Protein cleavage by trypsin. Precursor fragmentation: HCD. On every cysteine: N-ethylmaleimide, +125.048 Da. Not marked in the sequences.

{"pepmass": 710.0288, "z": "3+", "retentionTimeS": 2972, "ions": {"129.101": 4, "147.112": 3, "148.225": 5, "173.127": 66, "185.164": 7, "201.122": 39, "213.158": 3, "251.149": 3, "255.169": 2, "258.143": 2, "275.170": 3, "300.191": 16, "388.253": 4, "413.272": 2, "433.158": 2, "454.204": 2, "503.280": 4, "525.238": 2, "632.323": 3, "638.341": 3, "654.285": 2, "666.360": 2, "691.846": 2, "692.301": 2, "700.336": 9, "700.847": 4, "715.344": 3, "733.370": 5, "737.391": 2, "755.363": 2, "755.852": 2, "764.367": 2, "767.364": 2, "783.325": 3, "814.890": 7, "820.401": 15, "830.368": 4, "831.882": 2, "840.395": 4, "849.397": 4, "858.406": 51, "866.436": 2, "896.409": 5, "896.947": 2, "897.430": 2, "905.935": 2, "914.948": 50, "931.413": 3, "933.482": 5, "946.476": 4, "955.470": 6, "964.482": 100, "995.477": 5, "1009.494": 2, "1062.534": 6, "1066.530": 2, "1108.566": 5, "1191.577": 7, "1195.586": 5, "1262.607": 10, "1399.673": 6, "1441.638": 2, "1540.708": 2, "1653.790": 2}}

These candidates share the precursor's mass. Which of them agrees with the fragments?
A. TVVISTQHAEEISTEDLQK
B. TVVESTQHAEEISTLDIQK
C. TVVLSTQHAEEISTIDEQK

TVVISTQHAEEISTEDLQK, choice A.

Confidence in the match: 99%
Fragment assignments: 129.10 y1-H2O | 147.11 y1 | 173.13 a2 | 185.16 internal VI-CO | 201.12 b2 | 213.16 internal VI | 258.14 y2-NH3 | 275.17 y2 | 300.19 b3 | 388.25 y3 | 413.27 b4 | 433.16 internal STED | 454.20 internal STQH | 503.28 y4 | 632.32 y5 | 700.34 y12++ | 733.37 y6 | 755.36 y13-H2O++ | 755.85 y13-NH3++ | 764.37 y13++ | 814.89 y14++ | 820.40 y7 | 849.40 y15-H2O++ | 858.41 y15++ | 905.94 y16-H2O++ | 914.95 y16++ | 933.48 y8 | 955.47 y17-H2O++ | 964.48 y17++ | 1062.53 y9 | 1191.58 y10 | 1195.59 b11 | 1262.61 y11 | 1399.67 y12